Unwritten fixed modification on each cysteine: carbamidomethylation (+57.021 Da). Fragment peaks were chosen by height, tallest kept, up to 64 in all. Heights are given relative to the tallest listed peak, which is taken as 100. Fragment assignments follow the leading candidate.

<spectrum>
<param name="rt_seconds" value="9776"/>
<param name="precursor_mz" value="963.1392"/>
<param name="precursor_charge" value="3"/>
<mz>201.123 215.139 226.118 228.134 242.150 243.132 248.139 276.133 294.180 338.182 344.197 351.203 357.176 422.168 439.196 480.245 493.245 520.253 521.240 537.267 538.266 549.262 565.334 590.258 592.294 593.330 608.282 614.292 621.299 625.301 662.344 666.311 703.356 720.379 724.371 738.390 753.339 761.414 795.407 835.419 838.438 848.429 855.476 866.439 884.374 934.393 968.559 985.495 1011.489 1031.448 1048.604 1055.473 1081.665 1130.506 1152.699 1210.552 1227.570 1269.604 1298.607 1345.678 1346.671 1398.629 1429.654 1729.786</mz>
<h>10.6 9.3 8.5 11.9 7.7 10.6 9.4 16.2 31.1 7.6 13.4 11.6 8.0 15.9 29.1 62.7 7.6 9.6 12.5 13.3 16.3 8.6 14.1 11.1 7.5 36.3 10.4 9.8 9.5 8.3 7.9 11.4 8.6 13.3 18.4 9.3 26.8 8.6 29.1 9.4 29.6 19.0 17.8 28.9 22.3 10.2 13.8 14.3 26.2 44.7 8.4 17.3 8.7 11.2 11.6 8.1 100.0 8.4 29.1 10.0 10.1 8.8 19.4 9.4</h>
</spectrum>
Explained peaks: 201.12 -> int. SI, 215.14 -> int. EL-CO, 226.12 -> int. QP, 242.15 -> int. IQ, 243.13 -> int. EL, 248.14 -> a2+, 276.13 -> b2+, 294.18 -> y2+, 344.20 -> int. PVF, 351.20 -> int. PPVG, 422.17 -> b3-NH3+, 439.20 -> b3+, 480.25 -> int. PPVGE, 520.25 -> b4-H2O+, 521.24 -> b4-NH3+, 537.27 -> y4+, 538.27 -> b4+, 593.33 -> int. PPVGEL, 614.29 -> y10++, 625.30 -> b5+, 666.31 -> y5+, 720.38 -> b6-H2O+, 738.39 -> b6+, 753.34 -> y6+, 848.43 -> b7-H2O+, 866.44 -> b7+, 884.37 -> y7+, 1011.49 -> y18++, 1031.45 -> y8+, 1130.51 -> y9+, 1210.55 -> y10-NH3+, 1227.57 -> y10+, 1298.61 -> y11+, 1345.68 -> b12+, 1346.67 -> b12+ iso1, 1429.65 -> y12+
Best candidate: QFYVSIQPPVGELMAPVFMSENEFK
Assignment confidence: very strong, 99%
Formula: C134H199N29O38S2; Calculated monoisotopic mass: 2886.3972 Da; Bond coverage: 17 of 24; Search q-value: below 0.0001; Order not shown by the fragments: Q1-F2, P8-E12, N22-E23, F24-K25

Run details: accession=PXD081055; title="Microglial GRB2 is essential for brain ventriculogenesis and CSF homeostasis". Species sampled: Mus musculus. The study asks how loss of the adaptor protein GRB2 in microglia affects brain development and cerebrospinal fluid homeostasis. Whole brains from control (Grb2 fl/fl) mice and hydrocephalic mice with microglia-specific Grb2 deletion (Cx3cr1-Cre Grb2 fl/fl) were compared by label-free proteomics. Recorded for this sample: material: whole brain; genotype: wild type (Grb2 fl/fl control). Enzyme: trypsin. Spectra were recorded on Q Exactive Plus using HCD fragmentation.